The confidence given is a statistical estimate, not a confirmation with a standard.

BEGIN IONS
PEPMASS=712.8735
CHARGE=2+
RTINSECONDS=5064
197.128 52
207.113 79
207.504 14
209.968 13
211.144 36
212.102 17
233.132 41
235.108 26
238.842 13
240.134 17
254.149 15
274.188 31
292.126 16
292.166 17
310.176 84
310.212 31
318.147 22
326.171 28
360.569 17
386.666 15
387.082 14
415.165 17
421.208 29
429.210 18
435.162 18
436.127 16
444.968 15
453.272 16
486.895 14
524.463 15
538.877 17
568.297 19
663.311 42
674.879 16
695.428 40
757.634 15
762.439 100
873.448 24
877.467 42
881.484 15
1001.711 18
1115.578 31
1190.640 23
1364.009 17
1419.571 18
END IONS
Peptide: AYGQKDPLLEYK
Confidence in the match: almost certain, 99%
Calculated monoisotopic mass: 1423.7347 Da
Precursor mass error: -1.6 ppm
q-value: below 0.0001
Protein: Protein translocase subunit SecA (secA, Q8KD18)
Location: 906-917
Measured neutral mass: 1423.732 Da
Order not shown by the fragments: A1-Y2, Q4-K5, P7-L8, L9-E10, Y11-K12
Peak annotations:
- a2, 207.113
- internal PL, 211.144
- b2, 235.108
- b3, 292.126
- y2-H2O, 292.166
- y2, 310.176
- internal DPL, 326.171
- y3-H2O, 421.208
- internal GQKD, 429.210
- internal PLLE, 453.272
- b6, 663.311
- y6, 762.439
- b8, 873.448
- y7, 877.467
- b10, 1115.578
- y10, 1190.640

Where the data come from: The sample analysed here came from Chlorobaculum tepidum TLS. Sample conditions: material: whole cell lysate; time: 20 hours post incubation. The protein sample was treated with trypsin for digestion. Fragmentation was carried out by HCD.